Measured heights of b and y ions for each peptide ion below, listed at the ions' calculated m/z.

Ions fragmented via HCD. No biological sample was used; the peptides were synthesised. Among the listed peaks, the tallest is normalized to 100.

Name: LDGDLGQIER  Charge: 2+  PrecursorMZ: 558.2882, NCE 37
175.119|31.0 y1, 229.118|37.0 b2, 286.140|12.0 b3, 304.162|11.0 y2, 401.167|17.0 b4, 417.246|15.0 y3, 545.304|11.0 y4, 602.326|100.0 y5, 699.331|1.0 b7, 715.410|84.0 y6
830.437|12.0 y7, 887.458|67.0 y8, 1002.485|55.0 y9

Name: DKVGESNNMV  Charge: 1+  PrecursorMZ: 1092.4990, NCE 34
244.129|84.0 b2, 249.127|11.0 y2, 343.198|76.0 b3, 363.170|13.0 y3, 400.219|30.0 b4, 477.213|9.0 y4, 529.262|100.0 b5, 564.245|8.0 y5, 616.294|49.0 b6, 730.337|72.0 b7
750.309|22.0 y7, 844.380|80.0 b8, 849.377|21.0 y8, 975.420|54.0 b9, 977.472|26.0 y9

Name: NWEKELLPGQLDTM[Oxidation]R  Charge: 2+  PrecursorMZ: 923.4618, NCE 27
301.130|12.9 b2, 423.202|9.7 y3, 430.172|12.9 b3, 558.267|3.2 b4, 687.310|12.9 b5, 708.879|9.7 y12²⁺, 773.401|6.5 y13²⁺, 800.394|19.4 b6, 836.393|3.2 y7, 913.478|48.4 b7
933.446|100.0 y8, 1046.530|19.4 y9, 1159.614|9.7 y10, 1288.657|9.7 y11, 1416.752|3.2 y12

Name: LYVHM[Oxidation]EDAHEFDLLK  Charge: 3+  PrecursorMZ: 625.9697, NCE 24
147.113|31.0 y1, 187.144|4.0 y3²⁺, 260.197|6.0 y2, 277.155|62.0 b2, 373.281|19.0 y3, 376.223|9.0 b3, 451.243|19.0 y7²⁺, 486.761|88.0 y8²⁺, 488.308|2.0 y4, 513.282|7.0 b4
544.275|5.0 y9²⁺, 556.745|12.0 b9²⁺, 608.796|4.0 y10²⁺, 621.266|12.0 b10²⁺, 635.376|10.0 y5, 660.317|4.0 b5, 682.314|30.0 y11²⁺, 694.801|2.0 b11²⁺, 750.843|82.0 y12²⁺, 752.314|58.0 b12²⁺
764.419|22.0 y6, 800.377|100.0 y13²⁺, 808.856|31.0 b13²⁺, 865.398|14.0 b14²⁺, 881.909|16.0 y14²⁺, 901.478|5.0 y7, 904.387|33.0 b7, 972.515|3.0 y8, 975.424|10.0 b8, 1216.584|2.0 y10
1241.526|2.0 b10, 1363.620|3.0 y11

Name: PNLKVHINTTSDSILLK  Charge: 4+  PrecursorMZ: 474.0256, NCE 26
147.113|36.0 y1, 187.144|3.0 y3²⁺, 212.103|20.0 b2, 243.686|3.0 y4²⁺, 260.197|43.0 y2, 287.202|4.0 y5²⁺, 306.184|2.0 b8³⁺, 325.187|11.0 b3, 344.716|2.0 y6²⁺, 345.208|2.0 b6²⁺
373.281|100.0 y3, 388.232|2.0 y7²⁺, 401.750|4.0 b7²⁺, 453.282|2.0 b4, 458.772|38.0 b8²⁺, 469.912|6.0 b13³⁺, 486.365|31.0 y4, 509.296|47.0 b9²⁺, 545.302|10.0 b15³⁺, 552.350|3.0 b5
559.819|18.0 b10²⁺, 573.397|53.0 y5, 599.347|9.0 y16³⁺, 603.336|11.0 b11²⁺, 660.849|48.0 b12²⁺, 688.424|52.0 y6, 689.409|20.0 b6, 704.365|48.0 b13²⁺, 760.907|6.0 b14²⁺, 775.456|82.0 y7
802.493|3.0 b7

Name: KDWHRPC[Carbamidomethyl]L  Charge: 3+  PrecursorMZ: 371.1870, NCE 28
132.102|25.0 y1, 244.129|7.0 b2, 284.137|3.0 b4²⁺, 292.133|24.0 y2, 341.676|39.0 y5²⁺, 362.188|18.0 b5²⁺, 389.185|50.0 y3, 410.714|7.0 b6²⁺, 430.208|2.0 b3, 434.716|37.0 y6²⁺
490.730|25.0 b7²⁺, 492.229|100.0 y7²⁺, 545.286|46.0 y4, 567.267|5.0 b4, 682.345|28.0 y5

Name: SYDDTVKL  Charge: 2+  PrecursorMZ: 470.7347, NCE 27
132.102|6.0 y1, 251.103|24.0 b2, 260.197|19.0 y2, 359.265|4.0 y3, 366.130|5.0 b3, 427.219|5.0 y7²⁺, 460.313|6.0 y4, 481.157|2.0 b4, 575.340|13.0 y5, 582.204|3.0 b5
681.273|2.0 b6, 690.367|100.0 y6, 853.430|7.0 y7

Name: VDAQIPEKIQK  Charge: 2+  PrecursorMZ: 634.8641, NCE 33
147.113|6.0 y1, 215.103|26.0 b2, 275.171|6.0 y2, 286.140|13.0 b3, 371.727|3.0 y6²⁺, 388.255|7.0 y3, 414.198|35.0 b4, 428.269|1.0 y7²⁺, 492.298|1.0 y8²⁺, 516.350|8.0 y4
527.282|9.0 b5, 527.816|9.0 y9²⁺, 585.330|5.0 y10²⁺, 645.393|2.0 y5, 742.446|100.0 y6, 855.530|18.0 y7, 983.588|2.0 y8, 994.557|2.0 b9, 1054.625|3.0 y9, 1122.615|2.0 b10
1169.652|2.0 y10

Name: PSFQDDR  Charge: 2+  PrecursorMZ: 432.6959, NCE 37
175.119|55.0 y1, 185.092|22.0 b2, 290.146|86.0 y2, 332.160|2.0 b3, 405.173|12.0 y3, 533.231|19.0 y4, 680.300|40.0 y5, 767.332|100.0 y6

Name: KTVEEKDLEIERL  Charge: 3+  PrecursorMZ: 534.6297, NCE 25
132.102|4.4 y1, 230.150|4.4 b2, 288.203|2.9 y2, 329.218|4.4 b3, 358.203|4.4 b6²⁺, 386.732|1.5 y6²⁺, 415.716|11.8 b7²⁺, 417.246|10.3 y3, 458.261|8.8 b4, 472.258|11.8 b8²⁺
508.293|4.4 y8²⁺, 530.330|29.4 y4, 536.780|8.8 b9²⁺, 572.814|14.7 y9²⁺, 587.304|5.9 b5, 593.322|4.4 b10²⁺, 637.335|10.3 y10²⁺, 659.372|22.1 y5, 686.870|45.6 y11²⁺, 715.398|7.4 b6
737.393|100.0 y12²⁺, 772.456|8.8 y6, 830.425|1.5 b7, 887.483|7.4 y7, 1015.578|1.5 y8